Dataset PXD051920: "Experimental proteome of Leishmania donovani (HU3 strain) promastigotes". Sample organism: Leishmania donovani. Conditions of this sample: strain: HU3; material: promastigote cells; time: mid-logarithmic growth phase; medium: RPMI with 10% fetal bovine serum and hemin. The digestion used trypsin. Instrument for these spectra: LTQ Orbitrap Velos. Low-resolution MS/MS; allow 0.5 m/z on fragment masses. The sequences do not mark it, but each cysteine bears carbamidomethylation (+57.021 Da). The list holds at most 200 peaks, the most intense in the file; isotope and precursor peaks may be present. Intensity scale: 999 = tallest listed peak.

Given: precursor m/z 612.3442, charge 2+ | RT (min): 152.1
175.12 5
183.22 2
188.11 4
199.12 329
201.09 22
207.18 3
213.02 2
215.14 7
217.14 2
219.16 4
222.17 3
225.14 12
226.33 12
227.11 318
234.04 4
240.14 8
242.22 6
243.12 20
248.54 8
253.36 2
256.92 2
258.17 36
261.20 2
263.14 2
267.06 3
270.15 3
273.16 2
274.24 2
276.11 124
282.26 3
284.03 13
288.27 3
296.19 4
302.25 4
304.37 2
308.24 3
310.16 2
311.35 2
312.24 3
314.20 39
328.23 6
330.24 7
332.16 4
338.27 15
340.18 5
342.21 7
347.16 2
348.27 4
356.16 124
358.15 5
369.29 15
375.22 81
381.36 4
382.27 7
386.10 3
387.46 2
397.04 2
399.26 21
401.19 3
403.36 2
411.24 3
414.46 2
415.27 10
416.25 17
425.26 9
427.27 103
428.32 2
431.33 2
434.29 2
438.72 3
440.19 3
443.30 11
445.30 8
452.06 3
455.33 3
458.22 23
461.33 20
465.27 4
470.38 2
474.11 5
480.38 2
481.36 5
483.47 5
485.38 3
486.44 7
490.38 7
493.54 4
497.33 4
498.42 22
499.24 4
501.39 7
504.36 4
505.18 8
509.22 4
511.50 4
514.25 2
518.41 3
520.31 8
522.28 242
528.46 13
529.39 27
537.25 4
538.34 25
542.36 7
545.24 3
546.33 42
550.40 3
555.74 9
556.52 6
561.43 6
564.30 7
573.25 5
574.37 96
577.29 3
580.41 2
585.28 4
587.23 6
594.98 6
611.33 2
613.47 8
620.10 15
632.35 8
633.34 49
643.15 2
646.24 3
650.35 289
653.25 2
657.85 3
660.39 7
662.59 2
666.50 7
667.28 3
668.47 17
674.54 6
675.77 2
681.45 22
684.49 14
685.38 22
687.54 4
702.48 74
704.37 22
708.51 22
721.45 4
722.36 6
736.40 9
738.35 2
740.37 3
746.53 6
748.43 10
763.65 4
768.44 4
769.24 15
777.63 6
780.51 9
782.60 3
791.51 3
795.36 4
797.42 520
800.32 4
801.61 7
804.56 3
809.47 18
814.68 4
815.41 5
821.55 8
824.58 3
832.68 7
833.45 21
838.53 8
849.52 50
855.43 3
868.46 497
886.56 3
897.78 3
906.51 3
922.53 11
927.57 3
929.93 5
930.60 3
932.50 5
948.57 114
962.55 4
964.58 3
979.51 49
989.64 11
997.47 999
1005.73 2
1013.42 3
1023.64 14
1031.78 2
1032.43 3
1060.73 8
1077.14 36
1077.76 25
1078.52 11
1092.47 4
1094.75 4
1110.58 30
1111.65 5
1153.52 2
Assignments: 276.11 -> y(2) +EK | 375.22 -> y(3) +V | 522.28 -> y(4) +F | 650.35 -> y(5) +Q | 797.42 -> y(6) +F | 868.46 -> y(7) +A | 997.47 -> y(8) +E | 1110.58 -> y(9) +L | 227.11 -> b(2) +LL | 356.16 -> b(3) +E | 427.27 -> b(4) +A | 574.37 -> b(5) +F | 702.48 -> b(6) +Q | 849.52 -> b(7) +F | 948.57 -> b(8) +V | 258.17 -> y(2)-H2O | 633.34 -> y(5)-NH3 | 979.51 -> y(8)-H2O | 685.38 -> b(6)-NH3 | 199.12 -> a(2) | 546.33 -> a(5) | 428.32 -> b(4)+i | 1111.65 -> y(9)+i
ID: LLEAFQFVEK
Certainty: 99%
Competing matches: nothing close
Elemental formula: C59H90N12O16 | Precursor mass error: +11.5 ppm | Explained intensity: 77% | Bonds covered: 8 of 9 | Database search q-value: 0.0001 | Residues the ladder does not order: E9-K10